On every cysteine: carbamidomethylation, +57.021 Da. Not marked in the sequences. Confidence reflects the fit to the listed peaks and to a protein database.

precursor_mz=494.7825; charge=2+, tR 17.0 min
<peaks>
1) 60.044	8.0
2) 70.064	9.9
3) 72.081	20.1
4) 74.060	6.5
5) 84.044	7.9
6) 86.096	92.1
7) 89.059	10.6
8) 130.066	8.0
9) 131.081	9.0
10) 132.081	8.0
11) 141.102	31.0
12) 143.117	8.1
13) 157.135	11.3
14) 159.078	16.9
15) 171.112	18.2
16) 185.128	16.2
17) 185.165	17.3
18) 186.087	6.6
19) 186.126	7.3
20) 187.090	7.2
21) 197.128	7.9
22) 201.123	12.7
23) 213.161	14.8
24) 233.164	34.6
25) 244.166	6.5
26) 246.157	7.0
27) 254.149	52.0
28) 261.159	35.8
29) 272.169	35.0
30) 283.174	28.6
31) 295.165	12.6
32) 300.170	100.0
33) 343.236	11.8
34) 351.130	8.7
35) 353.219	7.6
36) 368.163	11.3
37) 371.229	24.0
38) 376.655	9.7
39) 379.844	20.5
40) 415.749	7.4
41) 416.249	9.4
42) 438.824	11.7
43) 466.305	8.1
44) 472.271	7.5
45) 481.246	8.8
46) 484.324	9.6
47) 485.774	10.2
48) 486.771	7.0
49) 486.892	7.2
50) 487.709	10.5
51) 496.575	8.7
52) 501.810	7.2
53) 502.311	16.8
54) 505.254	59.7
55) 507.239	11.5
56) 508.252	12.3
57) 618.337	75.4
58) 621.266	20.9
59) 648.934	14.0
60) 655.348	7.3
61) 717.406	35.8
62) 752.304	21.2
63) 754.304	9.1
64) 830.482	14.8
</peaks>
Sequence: ASLVIQMAR
Conf.: 98%
Competing matches: none in contention
PTMs: none
Elemental formula: C42H77N13O12S
Monoisotopic mass: 987.5535 Da
Mass error: -3.1 ppm
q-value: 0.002
Protein: A-kinase anchoring protein 4 (AKAP4, F6Y5Z4)
Protein positions: 217-225
Precursor neutral mass: 987.550 Da
Cleavage: one end was not made by the enzyme
Annotation: immonium L/I at 86.096; y5 at 618.337; y4 at 505.254; b3-H2O at 254.149; y6 at 717.406; b4 at 371.229; immonium V at 72.081; b2 at 159.078; y7 at 830.482; a4 at 343.236; prec-H2O++ at 485.774; a2 at 131.081; b5-H2O at 466.305; immonium S at 60.044; immonium Q-NH3 at 84.044; b4-H2O at 353.219; y7++ at 415.749; y2 at 246.157; a3 at 244.166

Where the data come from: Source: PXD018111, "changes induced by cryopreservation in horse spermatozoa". The sample comes from Equus caballus. Experimental condition: material: spermatozoa; method: UHPLC-Q-TOF MS/MS, positive mode. Proteolysis: trypsin. Method used for fragmentation: CID.